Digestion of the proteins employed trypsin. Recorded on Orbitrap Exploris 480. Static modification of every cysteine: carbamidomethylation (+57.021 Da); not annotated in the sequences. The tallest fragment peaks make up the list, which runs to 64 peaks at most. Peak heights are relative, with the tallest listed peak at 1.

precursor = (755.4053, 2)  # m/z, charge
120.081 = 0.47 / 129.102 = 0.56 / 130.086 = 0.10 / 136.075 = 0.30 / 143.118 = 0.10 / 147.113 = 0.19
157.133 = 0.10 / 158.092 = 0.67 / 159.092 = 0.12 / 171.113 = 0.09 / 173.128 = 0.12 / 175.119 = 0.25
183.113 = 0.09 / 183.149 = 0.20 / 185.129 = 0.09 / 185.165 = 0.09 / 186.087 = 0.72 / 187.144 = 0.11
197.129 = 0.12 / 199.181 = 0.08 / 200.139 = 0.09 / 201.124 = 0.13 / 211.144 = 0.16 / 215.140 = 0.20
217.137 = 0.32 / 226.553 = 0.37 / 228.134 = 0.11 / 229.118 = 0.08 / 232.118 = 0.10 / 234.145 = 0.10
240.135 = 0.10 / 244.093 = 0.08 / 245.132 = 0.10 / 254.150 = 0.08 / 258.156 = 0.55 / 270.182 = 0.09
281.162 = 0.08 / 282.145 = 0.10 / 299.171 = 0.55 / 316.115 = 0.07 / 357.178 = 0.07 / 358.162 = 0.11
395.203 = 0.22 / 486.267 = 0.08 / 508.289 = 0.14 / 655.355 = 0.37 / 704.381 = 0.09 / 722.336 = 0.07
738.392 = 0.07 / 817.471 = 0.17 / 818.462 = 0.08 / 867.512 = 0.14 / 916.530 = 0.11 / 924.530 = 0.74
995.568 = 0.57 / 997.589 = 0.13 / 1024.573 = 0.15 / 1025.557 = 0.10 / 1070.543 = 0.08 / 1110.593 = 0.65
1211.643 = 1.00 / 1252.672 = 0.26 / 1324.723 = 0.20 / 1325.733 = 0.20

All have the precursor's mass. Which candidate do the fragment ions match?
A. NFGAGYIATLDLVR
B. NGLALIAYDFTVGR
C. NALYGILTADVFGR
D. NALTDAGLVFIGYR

Option D. Matching the b and y ions to the spectrum gives 1 for A, 1 for B, 5 for C and 12 for D.

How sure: 99%
Peak annotations:
120.08 imm. F
136.08 imm. Y
143.12 internal GL-CO
157.13 internal AL-CO
158.09 a2
171.11 internal GL
175.12 y1
185.13 internal AL
186.09 b2
187.14 internal LT-CO
197.13 internal LT-H2O
215.14 internal LT
244.09 internal DAG
270.18 internal GLV
281.16 b3-H2O
282.15 b3-NH3
299.17 b3
357.18 internal DAGL
395.20 y3
508.29 y4
655.36 y5
867.51 y7
924.53 y8
995.57 y9
1110.59 y10
1211.64 y11
1324.72 y12
1325.73 y12 iso1